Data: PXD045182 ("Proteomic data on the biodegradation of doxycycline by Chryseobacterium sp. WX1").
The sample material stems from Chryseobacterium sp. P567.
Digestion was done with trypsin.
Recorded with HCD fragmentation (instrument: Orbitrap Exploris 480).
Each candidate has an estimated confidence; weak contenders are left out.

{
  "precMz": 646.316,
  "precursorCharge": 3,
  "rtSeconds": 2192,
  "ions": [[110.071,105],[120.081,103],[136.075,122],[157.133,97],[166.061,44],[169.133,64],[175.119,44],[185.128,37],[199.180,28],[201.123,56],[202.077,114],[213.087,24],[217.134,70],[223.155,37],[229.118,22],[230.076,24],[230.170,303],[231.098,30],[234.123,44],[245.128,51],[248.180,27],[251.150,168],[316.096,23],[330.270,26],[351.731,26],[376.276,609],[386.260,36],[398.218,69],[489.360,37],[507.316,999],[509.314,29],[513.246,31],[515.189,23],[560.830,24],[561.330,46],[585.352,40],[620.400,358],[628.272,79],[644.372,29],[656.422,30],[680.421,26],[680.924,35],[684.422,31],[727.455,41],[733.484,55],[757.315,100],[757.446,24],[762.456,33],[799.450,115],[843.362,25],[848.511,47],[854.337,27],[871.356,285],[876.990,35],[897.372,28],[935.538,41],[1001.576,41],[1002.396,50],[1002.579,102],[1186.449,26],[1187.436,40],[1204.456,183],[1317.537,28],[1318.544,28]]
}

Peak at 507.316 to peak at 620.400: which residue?
Gap: 113.084 | Match: leucine or isoleucine (L/I) | Residue mass: 113.084

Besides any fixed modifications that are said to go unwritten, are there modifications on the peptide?
Yes - a TMT 6/10/11-plex tag on K14.

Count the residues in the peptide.
Length: 14 residues.

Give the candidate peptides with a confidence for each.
{"LHFDDENMSDLLMK(+229.16)": 0.99}

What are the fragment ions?
y2 507.32; y1 376.28; y3 620.40; cleaved tag 230.17; b7 871.36; b10 1204.46; b2 251.15; H immonium 110.07; F immonium 120.08; b6 757.32; b5 628.27; b3 398.22; internal DL-CO 201.12; y4 733.48; b8 1002.40; y5 848.51; y6 935.54; b10-NH3 1187.44; a2 223.16; b4 513.25; b11+i 1318.54; b11 1317.54; b7-NH3 854.34; b10-H2O 1186.45; a7 843.36; internal HFDD 515.19; internal DL 229.12

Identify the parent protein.
Glycine betaine ABC transporter substrate-binding protein (EU348_15565, A0A411DQC5, Chryseobacterium indologenes), residues 242 to 255.